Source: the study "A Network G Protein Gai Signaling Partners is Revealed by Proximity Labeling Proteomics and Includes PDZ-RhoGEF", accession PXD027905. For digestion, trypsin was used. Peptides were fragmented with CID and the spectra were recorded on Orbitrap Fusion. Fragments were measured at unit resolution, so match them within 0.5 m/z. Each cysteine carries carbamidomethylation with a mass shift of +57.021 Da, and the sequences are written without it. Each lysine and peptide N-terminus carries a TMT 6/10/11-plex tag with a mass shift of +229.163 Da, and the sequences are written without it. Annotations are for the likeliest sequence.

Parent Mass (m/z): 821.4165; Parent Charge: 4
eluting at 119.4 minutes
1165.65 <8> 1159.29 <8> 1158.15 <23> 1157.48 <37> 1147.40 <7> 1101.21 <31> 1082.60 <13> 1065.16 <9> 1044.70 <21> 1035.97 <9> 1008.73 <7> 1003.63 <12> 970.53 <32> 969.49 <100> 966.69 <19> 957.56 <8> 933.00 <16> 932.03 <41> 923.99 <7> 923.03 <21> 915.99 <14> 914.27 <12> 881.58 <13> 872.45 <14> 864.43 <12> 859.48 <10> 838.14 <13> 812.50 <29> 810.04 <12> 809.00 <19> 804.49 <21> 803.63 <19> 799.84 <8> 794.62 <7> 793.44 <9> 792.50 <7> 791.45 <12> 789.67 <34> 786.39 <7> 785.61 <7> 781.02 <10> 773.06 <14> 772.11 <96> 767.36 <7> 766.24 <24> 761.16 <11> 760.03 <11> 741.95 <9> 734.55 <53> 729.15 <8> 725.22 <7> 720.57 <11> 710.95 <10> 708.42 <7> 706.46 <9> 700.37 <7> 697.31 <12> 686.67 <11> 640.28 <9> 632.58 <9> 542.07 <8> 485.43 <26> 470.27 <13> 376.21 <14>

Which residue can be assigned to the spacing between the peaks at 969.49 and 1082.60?
Peak-to-peak difference 113.11; matches leucine or isoleucine (L/I), residue mass 113.08.

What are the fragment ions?
m/z 485.43: y4 or y9++
m/z 710.95: y13++
m/z 785.61: y7
m/z 793.44: b5
m/z 838.14: b13++
m/z 872.45: y8
m/z 881.58: b14++
m/z 923.03: y25+++ or b15-H2O++
m/z 932.03: b15++
m/z 969.49: y9
m/z 970.53: y9 isotope
m/z 1044.70: b17++
m/z 1082.60: y10
m/z 1101.21: b18++
m/z 1157.48: b19++

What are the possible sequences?
ASEYITDVHSNDLSTPQILPSNEGVNPR (confidence 0.99)

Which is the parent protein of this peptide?
Ubiquitin carboxyl-terminal hydrolase 33 (USP33, Q8TEY7), residues 408 to 435.